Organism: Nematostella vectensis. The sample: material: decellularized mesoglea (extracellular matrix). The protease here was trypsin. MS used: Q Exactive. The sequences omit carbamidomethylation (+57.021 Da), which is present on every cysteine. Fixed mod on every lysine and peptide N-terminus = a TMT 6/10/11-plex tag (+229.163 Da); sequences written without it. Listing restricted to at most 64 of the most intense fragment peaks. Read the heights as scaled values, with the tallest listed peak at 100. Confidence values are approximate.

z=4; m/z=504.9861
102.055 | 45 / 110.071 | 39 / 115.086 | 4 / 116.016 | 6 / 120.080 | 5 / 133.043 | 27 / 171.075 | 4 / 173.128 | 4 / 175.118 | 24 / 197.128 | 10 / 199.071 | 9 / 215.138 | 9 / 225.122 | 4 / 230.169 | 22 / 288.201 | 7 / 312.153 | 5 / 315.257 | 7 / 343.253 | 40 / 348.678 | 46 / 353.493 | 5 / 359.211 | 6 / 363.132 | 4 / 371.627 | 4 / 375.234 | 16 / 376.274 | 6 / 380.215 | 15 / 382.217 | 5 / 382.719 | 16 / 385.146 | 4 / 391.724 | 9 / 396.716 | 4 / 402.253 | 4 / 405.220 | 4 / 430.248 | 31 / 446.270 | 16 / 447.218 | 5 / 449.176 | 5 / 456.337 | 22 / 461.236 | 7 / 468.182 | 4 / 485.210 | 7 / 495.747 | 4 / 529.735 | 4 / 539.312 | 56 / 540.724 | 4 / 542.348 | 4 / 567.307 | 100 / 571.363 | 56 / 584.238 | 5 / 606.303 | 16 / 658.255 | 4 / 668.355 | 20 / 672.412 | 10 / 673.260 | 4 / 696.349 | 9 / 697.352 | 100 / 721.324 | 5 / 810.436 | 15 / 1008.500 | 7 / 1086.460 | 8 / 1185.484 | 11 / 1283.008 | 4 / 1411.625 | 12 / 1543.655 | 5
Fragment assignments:
y1 +R	175.12
y2 +I	288.20
y3 +S	375.23
y4 +A	446.27
y5 +C	606.30
y6 +D	721.32
y10	1185.48
y11^2 +C	673.26
b1 +L	343.25
b2 +I	456.34
b3 +D	571.36
b4 +T	672.41
b7 +CSE(ca)	1086.46
b10 +IPD	1411.63
y9-18^2	540.72
y10-18^2	584.24
a1	315.26
C(cam) immonium	133.04
whole tag	230.17
Suggested sequence: LIDTCSEIPDCASIR plus a calcium ion in place of two protons (+37.947 Da), site not determined [0.90]
From protein: EGF-like domain-containing protein (NEMVEDRAFT_v1g182469, A7RVN4) | Position in protein: 446-460 | Observed mass: 2015.915 Da